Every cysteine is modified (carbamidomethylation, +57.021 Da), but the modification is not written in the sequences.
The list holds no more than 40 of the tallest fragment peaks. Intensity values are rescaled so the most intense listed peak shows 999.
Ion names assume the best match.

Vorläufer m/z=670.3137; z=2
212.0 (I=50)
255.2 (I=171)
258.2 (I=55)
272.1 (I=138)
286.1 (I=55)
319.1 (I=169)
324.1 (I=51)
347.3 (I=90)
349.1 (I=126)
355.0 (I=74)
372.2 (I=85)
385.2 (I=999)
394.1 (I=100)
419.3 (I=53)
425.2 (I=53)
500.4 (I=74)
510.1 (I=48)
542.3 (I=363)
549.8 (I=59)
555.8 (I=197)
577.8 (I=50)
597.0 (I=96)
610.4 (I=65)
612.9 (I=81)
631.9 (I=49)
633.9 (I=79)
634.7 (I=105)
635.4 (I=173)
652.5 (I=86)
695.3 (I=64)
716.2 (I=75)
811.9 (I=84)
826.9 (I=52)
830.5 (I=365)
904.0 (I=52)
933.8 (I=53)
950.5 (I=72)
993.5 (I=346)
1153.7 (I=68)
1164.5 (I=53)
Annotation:
y3 +PQK	372.2
y4 +Q	500.4
y8	830.5
y9 +Y	993.5
y10 +C	1153.7
b2 +WC	347.3
b3 +Y	510.1
y2-NH3	258.2
b8-H2O	950.5
a2	319.1
First choice: WCYGTATQPQK
Chance of being right: 0.99
Mods: only the fixed ones
Theoretical neutral mass: 1338.6027 Da
Matched intensity: 27%
From protein: Mitochondrial pyruvate carrier (LDBPK_010350, A0A451EJ90)
Organism: Leishmania donovani
Precursor neutral mass: 1338.613 Da
Residues the ladder does not order: G4-T7, P9-K11

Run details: Sampled organism(s): Leishmania donovani. Conditions of this sample: strain: HU3; material: promastigote cells; time: mid-logarithmic growth phase; medium: RPMI with 10% fetal bovine serum and hemin. The digest was prepared with trypsin. The instrument was LTQ Orbitrap Velos. Expect fragment mass errors of up to 0.5 m/z.